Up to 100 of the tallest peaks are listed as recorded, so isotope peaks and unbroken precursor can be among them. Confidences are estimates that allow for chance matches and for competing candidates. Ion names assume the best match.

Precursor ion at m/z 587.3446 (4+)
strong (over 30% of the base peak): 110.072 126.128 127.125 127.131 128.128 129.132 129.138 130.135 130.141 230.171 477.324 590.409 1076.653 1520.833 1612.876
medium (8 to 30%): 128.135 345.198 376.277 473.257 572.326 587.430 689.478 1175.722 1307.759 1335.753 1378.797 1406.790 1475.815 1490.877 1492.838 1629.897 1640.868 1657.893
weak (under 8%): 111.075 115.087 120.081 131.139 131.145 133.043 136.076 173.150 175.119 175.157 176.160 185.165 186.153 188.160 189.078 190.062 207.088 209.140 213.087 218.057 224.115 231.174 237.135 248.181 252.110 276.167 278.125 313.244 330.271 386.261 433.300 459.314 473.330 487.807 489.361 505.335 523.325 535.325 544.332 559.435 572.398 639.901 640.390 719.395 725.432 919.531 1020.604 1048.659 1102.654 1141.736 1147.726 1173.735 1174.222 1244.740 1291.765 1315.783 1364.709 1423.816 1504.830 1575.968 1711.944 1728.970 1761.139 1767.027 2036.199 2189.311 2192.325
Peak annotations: 376.277 [y1], 477.324 [y2], 590.409 [y3], 689.478 [y4], 345.198 [b1], 473.257 [b2], 572.326 [b3], 719.395 [b4], 1076.653 [b5], 1175.722 [b6], 1335.753 [b7], 1406.790 [b8], 1520.833 [b9], 1657.893 [b10], 459.314 [y2-H2O], 572.398 [y3-H2O], 1640.868 [b10-NH3], 544.332 [a3], 1048.659 [a5], 1147.726 [a6], 1307.759 [a7], 1378.797 [a8], 1492.838 [a9], 1629.897 [a10], 209.140 [HV-CO internal], 224.115 [NH-CO internal], 237.135 [HV internal], 252.110 [NH internal], 505.335 [FK(+229.16) internal], 110.072 [Imm-H], 120.081 [Imm-F], 133.043 [Imm-C(cam)], 230.171 [tag ion], 126.128 [tag reporter], 127.125 [tag reporter], 127.131 [tag reporter], 128.128 [tag reporter], 128.135 [tag reporter], 129.132 [tag reporter], 129.138 [tag reporter], 130.135 [tag reporter], 130.141 [tag reporter], 131.139 [tag reporter], 131.145 [tag reporter], 111.075 [Imm-H+i], 231.174 [tag ion+i]
Sequence: (+229.16)-DQVFK(+229.16)VC(+57.02)ANHVITK(+229.16) (0.99)
Chemical formula: C97[13C]12H179N24[15N]3O27S; Intensity explained: 84%; Backbone bonds with an ion: 13 of 13; Species: Homo sapiens; Order not fixed by the main ion series: none

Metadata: The sample analysed here came from Homo sapiens. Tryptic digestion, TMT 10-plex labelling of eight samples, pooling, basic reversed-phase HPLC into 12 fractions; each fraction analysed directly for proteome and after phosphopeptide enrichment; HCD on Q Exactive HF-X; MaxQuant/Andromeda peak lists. The sample: strain: iPSC line with NKX2-1 GFP and SFTPC tdTomato reporters; material: iPSC-derived alveolar epithelial type 2 cells; genotype: doxycycline-inducible KRAS G12D in AAVS1; extract: whole proteome; tmt mix: doxycycline vs vehicle. Protease: trypsin. Tandem mass spectra were obtained on Q Exactive HF-X. Fragment peaks have been charge-reduced to 1+ wherever their charge could be determined.